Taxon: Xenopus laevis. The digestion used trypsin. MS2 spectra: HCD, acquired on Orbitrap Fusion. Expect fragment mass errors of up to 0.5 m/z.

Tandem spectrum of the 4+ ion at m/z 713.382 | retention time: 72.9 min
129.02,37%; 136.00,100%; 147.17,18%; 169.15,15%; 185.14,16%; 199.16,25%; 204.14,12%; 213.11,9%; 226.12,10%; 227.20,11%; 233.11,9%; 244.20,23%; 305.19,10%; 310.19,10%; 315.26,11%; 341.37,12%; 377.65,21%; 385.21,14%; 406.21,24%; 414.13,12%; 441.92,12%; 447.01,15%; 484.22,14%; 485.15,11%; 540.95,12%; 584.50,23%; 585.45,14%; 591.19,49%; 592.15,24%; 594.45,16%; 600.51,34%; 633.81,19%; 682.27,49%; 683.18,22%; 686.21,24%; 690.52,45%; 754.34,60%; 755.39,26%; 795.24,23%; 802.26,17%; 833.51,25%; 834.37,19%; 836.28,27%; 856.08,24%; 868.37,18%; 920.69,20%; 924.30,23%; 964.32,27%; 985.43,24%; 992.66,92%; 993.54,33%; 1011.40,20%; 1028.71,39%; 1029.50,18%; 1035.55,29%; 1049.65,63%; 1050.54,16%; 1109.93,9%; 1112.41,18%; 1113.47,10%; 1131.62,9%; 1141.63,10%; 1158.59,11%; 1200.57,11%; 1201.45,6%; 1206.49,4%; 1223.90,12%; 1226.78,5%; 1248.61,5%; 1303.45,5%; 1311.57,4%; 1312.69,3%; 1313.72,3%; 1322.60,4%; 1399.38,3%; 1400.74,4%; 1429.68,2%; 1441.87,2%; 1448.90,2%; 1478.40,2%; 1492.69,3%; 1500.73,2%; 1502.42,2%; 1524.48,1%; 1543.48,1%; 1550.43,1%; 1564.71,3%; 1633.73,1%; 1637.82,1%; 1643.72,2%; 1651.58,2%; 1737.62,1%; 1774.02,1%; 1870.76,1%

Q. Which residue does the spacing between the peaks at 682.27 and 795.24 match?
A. The gap equals 112.97 and corresponds to leucine or isoleucine (L/I), which has a residue mass of 113.08.

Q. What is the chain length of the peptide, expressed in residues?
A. 25 residues long.

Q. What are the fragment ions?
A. 147.17 -> y1; 204.14 -> y2; 305.19 -> y3; 406.21 -> y4; 591.19 -> y6; 754.34 -> y7; 377.65 -> y7^2; 924.30 -> y9; 1313.72 -> y12; 856.08 -> y15^2; 920.69 -> y16^2; 985.43 -> y17^2; 1028.71 -> y18^2; 686.21 -> y18^3; 1311.57 -> y23^2; 385.21 -> b3; 682.27 -> b6; 795.24 -> b7; 441.92 -> b8^2; 1011.40 -> b9; 964.32 -> b16^2; 992.66 -> b17^2; 129.02 -> y1-18; 1564.71 -> y14-18; 1112.41 -> a10 or y20-17^2; 136.00 -> Imm-Y; 592.15 -> y6 iso1; 683.18 -> b6 iso1; 755.39 -> y7 iso1

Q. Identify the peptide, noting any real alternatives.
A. IDRPEAISEEKLREIFGLYGQTTGK
Confidence in the match: 0.99